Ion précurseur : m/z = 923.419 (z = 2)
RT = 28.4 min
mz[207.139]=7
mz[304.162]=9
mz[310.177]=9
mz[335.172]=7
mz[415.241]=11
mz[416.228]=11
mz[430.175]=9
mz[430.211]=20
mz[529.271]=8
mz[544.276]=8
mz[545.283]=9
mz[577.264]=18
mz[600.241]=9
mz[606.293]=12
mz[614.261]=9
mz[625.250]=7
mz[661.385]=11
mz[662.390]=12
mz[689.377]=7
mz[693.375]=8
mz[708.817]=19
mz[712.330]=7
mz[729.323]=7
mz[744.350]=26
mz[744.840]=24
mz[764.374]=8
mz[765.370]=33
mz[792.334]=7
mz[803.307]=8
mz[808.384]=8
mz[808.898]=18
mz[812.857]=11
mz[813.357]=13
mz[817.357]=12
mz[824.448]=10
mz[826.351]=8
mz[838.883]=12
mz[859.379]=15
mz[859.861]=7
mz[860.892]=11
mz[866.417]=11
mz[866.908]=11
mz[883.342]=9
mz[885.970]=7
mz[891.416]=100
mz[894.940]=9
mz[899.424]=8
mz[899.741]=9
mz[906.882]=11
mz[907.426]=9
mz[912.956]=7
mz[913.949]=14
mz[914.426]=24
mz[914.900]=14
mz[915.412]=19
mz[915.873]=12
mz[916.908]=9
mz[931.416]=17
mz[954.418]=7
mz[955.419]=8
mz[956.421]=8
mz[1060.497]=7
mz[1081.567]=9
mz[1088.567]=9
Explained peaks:
304.162 y(2)+
430.211 b(3)+
614.261 y(4)+
708.817 y(11)++
859.379 b(7)+
891.416 precursor-CH4SO++
914.900 precursor-NH3++
956.421 b(8)+
Top candidate: KWDPNM[+15.9949]APYIYM[+15.9949]ER
Conf.: strong
Modifications: oxidation on M6 and oxidation on M12; Molecular formula: C83H120N20O24S2; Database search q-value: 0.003; Neutral mass: 1844.823 Da

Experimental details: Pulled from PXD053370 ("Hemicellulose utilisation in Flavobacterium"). Sample: Flavobacterium sp. F52. Sample conditions: material: whole cells; medium: minimal A medium with glucose. The enzyme used for digestion was trypsin. MS/MS acquired on Orbitrap Fusion.